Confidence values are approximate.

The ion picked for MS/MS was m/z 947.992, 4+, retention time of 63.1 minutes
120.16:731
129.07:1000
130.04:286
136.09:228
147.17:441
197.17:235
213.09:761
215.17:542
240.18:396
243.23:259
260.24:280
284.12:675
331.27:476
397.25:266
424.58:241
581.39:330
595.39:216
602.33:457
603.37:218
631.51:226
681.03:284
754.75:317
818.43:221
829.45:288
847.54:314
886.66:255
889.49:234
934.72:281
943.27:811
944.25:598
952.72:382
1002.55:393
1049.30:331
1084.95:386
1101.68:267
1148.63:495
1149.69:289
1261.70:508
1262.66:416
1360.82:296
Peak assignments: [(120.16, "immonium F"), (129.07, "y(1)-H2O"), (147.17, "y(1)"), (215.17, "a(2)"), (243.23, "b(2) or y(2)-NH3"), (260.24, "y(2)"), (331.27, "y(3)"), (424.58, "y(7)++"), (581.39, "y(5)"), (595.39, "b(5)-H2O"), (631.51, "y(11)++"), (681.03, "y(12)++"), (754.75, "y(21)+++ or y(13)++"), (829.45, "a(7) or y(7)-H2O"), (847.54, "y(7)"), (886.66, "y(25)-H2O+++ or b(17)++"), (934.72, "b(18)-H2O++"), (952.72, "y(17)++"), (1084.95, "b(21)++"), (1148.63, "y(10)"), (1149.69, "y(10) isotope"), (1261.70, "y(11)"), (1262.66, "y(11) isotope"), (1360.82, "y(12)")]
Proposed peptide: ELEKLEN[+0.9840]SLGGIKDMGGLPDALFVIDADHEHIAIK (tentative); ELEKLENSLGGIKDMGGLPDALFVIDADHEHIAIK at M+1 (speculative)
Deamidation and a 13C precursor both add about 1 Da.

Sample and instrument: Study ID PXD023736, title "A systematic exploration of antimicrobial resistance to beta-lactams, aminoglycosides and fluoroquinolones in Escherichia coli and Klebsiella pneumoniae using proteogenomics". Sampled organism(s): Escherichia coli. Experimental condition: material: cell pellet; medium: Mueller-Hinton II broth; time: overnight culture. Proteins were proteolysed with trypsin. Tandem mass spectra were obtained on Orbitrap Fusion Lumos by means of HCD fragmentation. Expect fragment mass errors of up to 0.5 m/z.